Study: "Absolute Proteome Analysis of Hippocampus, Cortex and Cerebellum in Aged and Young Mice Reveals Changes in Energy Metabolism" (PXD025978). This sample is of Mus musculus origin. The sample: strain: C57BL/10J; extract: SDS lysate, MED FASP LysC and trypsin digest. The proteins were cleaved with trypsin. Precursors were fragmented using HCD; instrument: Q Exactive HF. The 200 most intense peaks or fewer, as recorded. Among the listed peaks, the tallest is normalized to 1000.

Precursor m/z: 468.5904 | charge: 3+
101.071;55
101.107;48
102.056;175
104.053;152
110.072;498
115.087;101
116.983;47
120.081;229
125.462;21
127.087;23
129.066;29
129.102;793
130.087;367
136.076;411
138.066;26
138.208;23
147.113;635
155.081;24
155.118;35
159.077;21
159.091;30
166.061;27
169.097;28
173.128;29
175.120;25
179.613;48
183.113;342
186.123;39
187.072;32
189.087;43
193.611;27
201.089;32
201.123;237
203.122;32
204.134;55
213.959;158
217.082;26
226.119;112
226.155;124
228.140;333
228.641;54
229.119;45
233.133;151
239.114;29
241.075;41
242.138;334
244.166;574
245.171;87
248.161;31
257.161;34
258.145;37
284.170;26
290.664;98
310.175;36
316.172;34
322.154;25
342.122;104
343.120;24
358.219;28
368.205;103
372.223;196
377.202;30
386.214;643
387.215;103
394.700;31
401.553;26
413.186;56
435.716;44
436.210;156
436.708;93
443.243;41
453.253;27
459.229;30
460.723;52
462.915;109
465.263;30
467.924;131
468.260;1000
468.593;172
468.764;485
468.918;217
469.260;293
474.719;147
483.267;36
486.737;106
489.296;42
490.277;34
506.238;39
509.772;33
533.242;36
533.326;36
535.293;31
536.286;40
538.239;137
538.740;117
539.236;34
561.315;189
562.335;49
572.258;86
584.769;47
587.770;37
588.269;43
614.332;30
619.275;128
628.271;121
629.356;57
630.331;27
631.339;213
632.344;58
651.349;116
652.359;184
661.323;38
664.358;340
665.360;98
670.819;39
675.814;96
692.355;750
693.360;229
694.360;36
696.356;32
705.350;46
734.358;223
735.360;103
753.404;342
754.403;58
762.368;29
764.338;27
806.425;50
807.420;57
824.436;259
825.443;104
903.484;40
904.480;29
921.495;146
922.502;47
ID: ARASPPATYRWK 99%
Molecular formula: C64H98N20O16; Calculated mass: 1402.7470 Da; Precursor mass error: +1.7 ppm; Intensity explained: 33%; Source protein: Contactin-2 (Cntn2, Q61330); Observed mass: 1402.749 Da; Order taken from the database: A1-S4
Identified fragments:
| m/z | ion |
|---|---|
| 101.107 | immonium K |
| 129.102 | y1-H2O |
| 130.087 | y1-NH3 |
| 136.076 | immonium Y |
| 147.113 | y1 |
| 159.091 | immonium W |
| 193.611 | b4++ |
| 233.133 | b5-H2O++ |
| 242.138 | b5++ |
| 290.664 | b6++ |
| 358.219 | a4 |
| 368.205 | b4-H2O |
| 377.202 | y5++ |
| 386.214 | b4 |
| 387.215 | b4 13C |
| 462.915 | p-NH3+++ |
| 468.593 | p+++ |
| 483.267 | b5 |
| 489.296 | y3 |
| 509.772 | y8++ |
| 536.286 | b10++ |
| 652.359 | y4 |
| 753.404 | y5 |
| 754.403 | y5 13C |
| 806.425 | y6-H2O |
| 807.420 | y6-NH3 |
| 824.436 | y6 |
| 825.443 | y6 13C |
| 903.484 | y7-H2O |
| 904.480 | y7-H2O 13C |
| 921.495 | y7 |
| 922.502 | y7 13C |